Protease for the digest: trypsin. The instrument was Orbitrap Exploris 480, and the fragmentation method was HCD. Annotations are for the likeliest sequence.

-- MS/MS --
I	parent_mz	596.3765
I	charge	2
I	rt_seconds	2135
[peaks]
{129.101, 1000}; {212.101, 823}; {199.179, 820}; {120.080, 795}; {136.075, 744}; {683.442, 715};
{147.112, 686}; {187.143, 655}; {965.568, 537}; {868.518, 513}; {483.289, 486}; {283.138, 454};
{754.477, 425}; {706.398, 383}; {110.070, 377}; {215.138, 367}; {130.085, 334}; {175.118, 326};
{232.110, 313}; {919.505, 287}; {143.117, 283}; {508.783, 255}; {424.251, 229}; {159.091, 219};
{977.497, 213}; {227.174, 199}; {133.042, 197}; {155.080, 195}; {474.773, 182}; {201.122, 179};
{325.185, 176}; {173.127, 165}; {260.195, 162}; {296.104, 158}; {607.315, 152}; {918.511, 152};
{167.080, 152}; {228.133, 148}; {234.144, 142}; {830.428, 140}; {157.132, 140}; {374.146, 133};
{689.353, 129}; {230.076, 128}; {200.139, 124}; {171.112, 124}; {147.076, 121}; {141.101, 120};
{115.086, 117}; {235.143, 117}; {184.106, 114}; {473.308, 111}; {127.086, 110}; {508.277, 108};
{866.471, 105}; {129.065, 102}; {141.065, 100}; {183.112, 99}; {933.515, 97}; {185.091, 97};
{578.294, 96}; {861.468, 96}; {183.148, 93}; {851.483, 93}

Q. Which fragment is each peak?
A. 147.11 is y1; 260.20 is y2; 473.31 is y4; 683.44 is y6; 754.48 is y7; 868.52 is y8; 965.57 is y9; 483.29 is y9^2; 227.17 is b2; 129.10 is y1-H2O; 130.09 is y1-NH3; 474.77 is y9-NH3^2; 199.18 is a2; 283.14 is int. PNA; 325.19 is int. IPN; 424.25 is int. PLNV; 607.32 is int. PNAPLN

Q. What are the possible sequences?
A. LIPNAPLNVIK
How sure: very strong